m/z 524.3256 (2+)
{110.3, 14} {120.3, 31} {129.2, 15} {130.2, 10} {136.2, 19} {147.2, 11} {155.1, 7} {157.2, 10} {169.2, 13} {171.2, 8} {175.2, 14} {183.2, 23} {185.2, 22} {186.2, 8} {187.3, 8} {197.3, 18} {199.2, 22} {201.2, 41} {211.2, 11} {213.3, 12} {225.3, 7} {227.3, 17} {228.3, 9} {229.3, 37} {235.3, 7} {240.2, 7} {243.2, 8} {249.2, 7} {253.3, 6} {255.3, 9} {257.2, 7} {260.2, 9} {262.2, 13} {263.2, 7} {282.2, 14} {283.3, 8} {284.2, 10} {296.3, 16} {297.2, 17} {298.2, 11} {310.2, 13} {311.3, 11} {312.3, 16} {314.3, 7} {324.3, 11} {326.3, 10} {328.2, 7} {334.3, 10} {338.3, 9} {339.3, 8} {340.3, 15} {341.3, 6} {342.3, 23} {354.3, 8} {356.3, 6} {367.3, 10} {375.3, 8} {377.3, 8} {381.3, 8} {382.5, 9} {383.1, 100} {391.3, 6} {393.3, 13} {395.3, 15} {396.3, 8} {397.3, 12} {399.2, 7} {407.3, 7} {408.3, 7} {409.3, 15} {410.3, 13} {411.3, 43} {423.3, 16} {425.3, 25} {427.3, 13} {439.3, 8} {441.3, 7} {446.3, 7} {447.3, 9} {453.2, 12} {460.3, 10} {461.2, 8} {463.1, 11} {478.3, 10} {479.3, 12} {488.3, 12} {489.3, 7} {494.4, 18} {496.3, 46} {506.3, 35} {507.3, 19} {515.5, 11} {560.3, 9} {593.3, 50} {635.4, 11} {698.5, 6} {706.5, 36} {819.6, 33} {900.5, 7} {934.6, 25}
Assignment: LDLIVAYLK
Probability: 0.99
Not ruled out: -
Backbone bonds with an ion: 8 of 8
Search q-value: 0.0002
Measured neutral mass: 1046.637 Da
Fragment annotation: y1-18 (129.2), Y immonium (136.2), y1 (147.2), a2 (201.2), b2-18 (211.2), b2 (229.3), y2-17 (243.2), y2 (260.2), y5(2+) (297.2), a3 (314.3), b3-18 (324.3), b3 (342.3), y3 (423.3), y4 (494.4), parent-18(2+) (515.5), y5 (593.3), y6 (706.5), y7 (819.6), y8 (934.6)

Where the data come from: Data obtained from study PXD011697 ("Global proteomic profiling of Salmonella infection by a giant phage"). The sample was taken from Salmonella phage SPN3US. Recorded for this sample: material: cells; medium: M9CA medium with glucose. Proteins were subjected to digestion with trypsin. Acquired on Orbitrap Fusion Lumos. The fragment scans are low resolution (about ±0.5 m/z).